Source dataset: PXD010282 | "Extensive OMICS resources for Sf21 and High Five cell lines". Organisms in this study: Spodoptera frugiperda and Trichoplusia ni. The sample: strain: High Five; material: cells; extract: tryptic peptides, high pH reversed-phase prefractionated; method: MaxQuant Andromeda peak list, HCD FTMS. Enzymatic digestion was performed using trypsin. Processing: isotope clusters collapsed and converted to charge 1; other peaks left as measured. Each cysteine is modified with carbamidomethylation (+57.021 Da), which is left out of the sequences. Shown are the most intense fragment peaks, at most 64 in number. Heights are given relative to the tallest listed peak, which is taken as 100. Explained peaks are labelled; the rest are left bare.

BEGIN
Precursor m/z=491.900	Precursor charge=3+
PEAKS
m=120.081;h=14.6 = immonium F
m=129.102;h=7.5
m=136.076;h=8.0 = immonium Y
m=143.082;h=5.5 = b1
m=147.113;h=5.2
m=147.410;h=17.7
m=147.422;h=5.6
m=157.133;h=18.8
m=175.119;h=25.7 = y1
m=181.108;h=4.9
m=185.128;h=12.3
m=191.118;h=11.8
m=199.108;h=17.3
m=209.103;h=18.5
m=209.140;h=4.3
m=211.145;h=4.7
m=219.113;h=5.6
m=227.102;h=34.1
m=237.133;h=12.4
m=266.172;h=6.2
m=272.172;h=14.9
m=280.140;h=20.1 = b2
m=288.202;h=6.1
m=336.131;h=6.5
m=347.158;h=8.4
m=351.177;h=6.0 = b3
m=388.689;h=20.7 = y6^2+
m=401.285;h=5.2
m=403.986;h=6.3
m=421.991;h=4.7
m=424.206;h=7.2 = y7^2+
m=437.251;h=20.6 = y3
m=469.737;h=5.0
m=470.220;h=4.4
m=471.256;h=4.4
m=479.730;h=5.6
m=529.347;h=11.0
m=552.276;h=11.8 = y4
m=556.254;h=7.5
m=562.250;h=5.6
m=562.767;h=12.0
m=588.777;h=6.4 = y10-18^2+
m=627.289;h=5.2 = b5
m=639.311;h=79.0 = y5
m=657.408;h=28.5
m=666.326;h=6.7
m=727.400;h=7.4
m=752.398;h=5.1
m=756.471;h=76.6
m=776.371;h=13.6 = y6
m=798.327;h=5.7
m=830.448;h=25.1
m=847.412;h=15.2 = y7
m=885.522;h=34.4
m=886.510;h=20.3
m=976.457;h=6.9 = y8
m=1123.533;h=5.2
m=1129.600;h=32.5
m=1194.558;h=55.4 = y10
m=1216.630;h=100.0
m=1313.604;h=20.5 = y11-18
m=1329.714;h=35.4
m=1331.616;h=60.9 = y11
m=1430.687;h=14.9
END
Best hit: (carb)-VHAFEAHSDYVR, highly likely, 85%
Modifications: carbamylation on the N-terminus
Elemental formula: C65H92N20O20
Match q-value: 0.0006
Measured neutral mass: 1472.678 Da
Residues the ladder does not order: Y10-V11